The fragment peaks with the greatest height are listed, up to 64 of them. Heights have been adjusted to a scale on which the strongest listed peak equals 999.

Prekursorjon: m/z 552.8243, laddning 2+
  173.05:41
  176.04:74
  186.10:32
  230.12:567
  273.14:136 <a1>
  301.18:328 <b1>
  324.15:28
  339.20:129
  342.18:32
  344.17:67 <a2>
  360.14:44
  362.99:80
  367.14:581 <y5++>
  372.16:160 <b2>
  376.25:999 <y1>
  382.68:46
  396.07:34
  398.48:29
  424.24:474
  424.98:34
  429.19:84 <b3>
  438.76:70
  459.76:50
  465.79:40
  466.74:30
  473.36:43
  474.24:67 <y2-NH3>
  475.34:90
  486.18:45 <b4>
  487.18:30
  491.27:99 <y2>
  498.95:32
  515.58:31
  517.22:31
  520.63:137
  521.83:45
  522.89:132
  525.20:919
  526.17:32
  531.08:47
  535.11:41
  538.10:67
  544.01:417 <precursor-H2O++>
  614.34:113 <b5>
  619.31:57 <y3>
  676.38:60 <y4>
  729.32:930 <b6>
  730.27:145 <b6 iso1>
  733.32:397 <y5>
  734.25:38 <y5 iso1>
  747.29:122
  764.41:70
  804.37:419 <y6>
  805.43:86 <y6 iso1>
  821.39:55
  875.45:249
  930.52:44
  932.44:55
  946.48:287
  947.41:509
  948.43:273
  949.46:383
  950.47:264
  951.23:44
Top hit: [TMT6plex]-AAGGQDK[TMT6plex] [almost certain]
Precursor mass error: -0.0 ppm; Matched intensity: 47%; Bond coverage: 6 of 6; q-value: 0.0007; From protein: Protein PRRC2B (Prrc2b, Q7TPM1); Species: Mus musculus; Measured neutral mass: 1103.634 Da

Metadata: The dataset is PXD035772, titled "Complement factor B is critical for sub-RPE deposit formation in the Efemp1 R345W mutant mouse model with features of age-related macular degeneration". This one is from Mus musculus. enzyme=trypsin. Spectra from Orbitrap Fusion Lumos, fragmentation method CID. Fragments were measured at unit resolution, so match them within 0.5 m/z.